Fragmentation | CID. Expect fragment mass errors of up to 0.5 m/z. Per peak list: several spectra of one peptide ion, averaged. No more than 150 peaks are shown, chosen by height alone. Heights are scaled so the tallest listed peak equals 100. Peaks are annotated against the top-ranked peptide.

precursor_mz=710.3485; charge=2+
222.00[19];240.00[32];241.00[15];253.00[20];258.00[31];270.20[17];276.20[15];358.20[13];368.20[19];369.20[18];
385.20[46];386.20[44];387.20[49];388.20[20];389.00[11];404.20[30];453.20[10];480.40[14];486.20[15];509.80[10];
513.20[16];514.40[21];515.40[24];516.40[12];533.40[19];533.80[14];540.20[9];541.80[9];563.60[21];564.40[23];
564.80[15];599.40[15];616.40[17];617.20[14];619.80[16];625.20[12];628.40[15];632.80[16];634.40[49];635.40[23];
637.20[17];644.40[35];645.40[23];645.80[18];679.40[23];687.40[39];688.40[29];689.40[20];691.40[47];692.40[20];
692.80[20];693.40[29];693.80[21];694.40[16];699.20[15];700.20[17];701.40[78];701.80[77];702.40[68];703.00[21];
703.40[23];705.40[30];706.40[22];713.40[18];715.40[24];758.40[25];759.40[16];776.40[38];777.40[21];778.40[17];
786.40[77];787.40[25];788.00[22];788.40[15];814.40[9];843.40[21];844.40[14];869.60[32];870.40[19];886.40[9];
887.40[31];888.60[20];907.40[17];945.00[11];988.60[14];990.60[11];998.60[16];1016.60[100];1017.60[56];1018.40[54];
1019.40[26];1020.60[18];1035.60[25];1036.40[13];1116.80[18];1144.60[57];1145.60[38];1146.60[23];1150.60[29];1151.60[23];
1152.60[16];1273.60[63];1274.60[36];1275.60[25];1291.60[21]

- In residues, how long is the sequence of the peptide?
  Residue count: 12.

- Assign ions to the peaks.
  276.20 y(2)+ +EK, 404.20 y(3)+ +Q, 533.40 y(4)+ +E, 634.40 y(5)+ +T, 705.40 y(6)+ +A, 776.40 y(7)+ +A, 907.40 y(8)+ +M, 1035.60 y(9)+ +Q, 1150.60 y(10)+ +D, 270.20 b(2)+ +IR, 385.20 b(3)+ +D, 513.20 b(4)+ +Q, 644.40 b(5)+ +M, 715.40 b(6)+ +A, 786.40 b(7)+ +A, 887.40 b(8)+ +T, 1016.60 b(9)+ +E, 1144.60 b(10)+ +Q, 1273.60 b(11)+ +E, 368.20 b(3)-NH3+, 616.40 a(5)+ or y(5)-H2O+, 758.40 y(7)-H2O+ or a(7)+, 701.40 precursor-H2O++, 635.40 y(5)+ M+1, 777.40 y(7)+ M+1, 787.40 b(7)+ M+1, 888.60 b(8)+ M+1, 1017.60 b(9)+ M+1, 1036.40 y(9)+ M+1, 1145.60 b(10)+ M+1, 1151.60 y(10)+ M+1, 1274.60 b(11)+ M+1

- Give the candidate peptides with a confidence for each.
  IRDQMAATEQEK (very high)

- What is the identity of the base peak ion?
  The signal at m/z 1016.60 is annotated b(9)+: the first 9 residues (IRDQMAATE), charge 1+.

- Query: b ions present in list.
  b2, b3, b4, b5, b6, b7, b8, b9, b10 and b11.

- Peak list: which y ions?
  y2, y3, y4, y5, y6, y7, y8, y9 and y10.